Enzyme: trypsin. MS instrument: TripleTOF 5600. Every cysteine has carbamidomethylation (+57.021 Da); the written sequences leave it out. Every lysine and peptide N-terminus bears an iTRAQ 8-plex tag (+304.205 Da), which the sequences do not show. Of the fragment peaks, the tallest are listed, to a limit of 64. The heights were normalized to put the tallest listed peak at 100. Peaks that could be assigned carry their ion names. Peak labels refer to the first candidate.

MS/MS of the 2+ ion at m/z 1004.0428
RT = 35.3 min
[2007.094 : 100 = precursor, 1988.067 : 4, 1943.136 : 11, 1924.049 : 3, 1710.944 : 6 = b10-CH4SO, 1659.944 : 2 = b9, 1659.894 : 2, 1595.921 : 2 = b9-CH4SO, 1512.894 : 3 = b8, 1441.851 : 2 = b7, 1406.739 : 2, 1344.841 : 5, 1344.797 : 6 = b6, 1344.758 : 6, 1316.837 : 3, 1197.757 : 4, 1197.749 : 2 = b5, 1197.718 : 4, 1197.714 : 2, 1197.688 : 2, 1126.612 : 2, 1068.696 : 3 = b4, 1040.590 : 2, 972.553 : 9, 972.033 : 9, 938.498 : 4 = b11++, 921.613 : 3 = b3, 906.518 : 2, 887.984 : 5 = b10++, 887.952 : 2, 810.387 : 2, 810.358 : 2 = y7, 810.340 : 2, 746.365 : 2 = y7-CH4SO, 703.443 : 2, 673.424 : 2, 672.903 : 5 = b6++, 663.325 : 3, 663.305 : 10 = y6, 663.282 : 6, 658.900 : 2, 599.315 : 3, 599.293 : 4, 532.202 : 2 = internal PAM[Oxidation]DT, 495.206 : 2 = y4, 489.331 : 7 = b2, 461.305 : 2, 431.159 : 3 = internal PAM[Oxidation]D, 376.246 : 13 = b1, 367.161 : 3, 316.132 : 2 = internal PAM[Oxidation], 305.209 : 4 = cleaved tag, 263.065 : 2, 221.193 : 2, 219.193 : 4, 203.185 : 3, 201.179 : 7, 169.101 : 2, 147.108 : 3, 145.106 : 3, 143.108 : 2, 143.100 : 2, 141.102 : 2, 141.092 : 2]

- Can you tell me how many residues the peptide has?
  The peptide is 12 residues long.

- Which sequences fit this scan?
  AIKFEFPAM[Oxidation]DTL, probability 99%